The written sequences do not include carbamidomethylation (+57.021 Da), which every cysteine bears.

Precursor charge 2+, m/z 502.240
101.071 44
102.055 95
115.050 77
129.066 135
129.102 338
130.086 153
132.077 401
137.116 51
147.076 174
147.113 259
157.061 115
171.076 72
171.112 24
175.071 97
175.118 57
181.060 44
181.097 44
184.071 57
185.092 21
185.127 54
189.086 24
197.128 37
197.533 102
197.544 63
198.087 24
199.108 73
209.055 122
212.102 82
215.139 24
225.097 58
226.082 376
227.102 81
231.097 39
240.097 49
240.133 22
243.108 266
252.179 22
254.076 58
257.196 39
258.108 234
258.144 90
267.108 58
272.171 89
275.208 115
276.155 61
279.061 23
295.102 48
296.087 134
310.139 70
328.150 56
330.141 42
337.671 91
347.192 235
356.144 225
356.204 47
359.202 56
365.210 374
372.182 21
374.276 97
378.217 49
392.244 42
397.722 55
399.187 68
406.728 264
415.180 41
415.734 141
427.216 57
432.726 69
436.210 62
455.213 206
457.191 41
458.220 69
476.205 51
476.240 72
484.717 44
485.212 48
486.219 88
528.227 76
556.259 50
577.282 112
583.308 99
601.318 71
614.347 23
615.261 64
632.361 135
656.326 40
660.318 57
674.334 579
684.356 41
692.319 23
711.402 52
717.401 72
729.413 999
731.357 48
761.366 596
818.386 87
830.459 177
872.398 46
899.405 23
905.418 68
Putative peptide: NQSPTEAEK, strong, 90%
Calculated mass: 1002.4618 Da
Explained intensity: 36%
Bond coverage: 6 of 8
Protein's organism: Homo sapiens
Measured neutral mass: 1002.465 Da
Residues the ladder does not order: N1-Q2, T5-E6
Fragment annotation:
761.366,y7
674.334,y6
226.082,b2-NH3
129.102,y1-H2O
243.108,b2
147.113,y1
347.192,y3
130.086,y1-NH3
577.282,y5
102.055,imm. E
337.671,y6^2
258.144,y2-H2O
528.227,PTEAE internal
310.139,PTE-H2O internal
458.220,y4-H2O
399.187,PTEA internal
436.210,y8-H2O^2
276.155,y2
225.097,b2-H2O
328.150,PTE internal
872.398,y8-NH3
101.071,imm. Q
330.141,b3
415.180,SPTE internal
656.326,y6-H2O
372.182,y7-H2O^2

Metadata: Sampled organism(s): Homo sapiens. Sample details: strain: HEK293; material: cells; extract: total proteome; method: SILAC labelling; fraction: 05. enzyme=trypsin. Fragmentation used: HCD.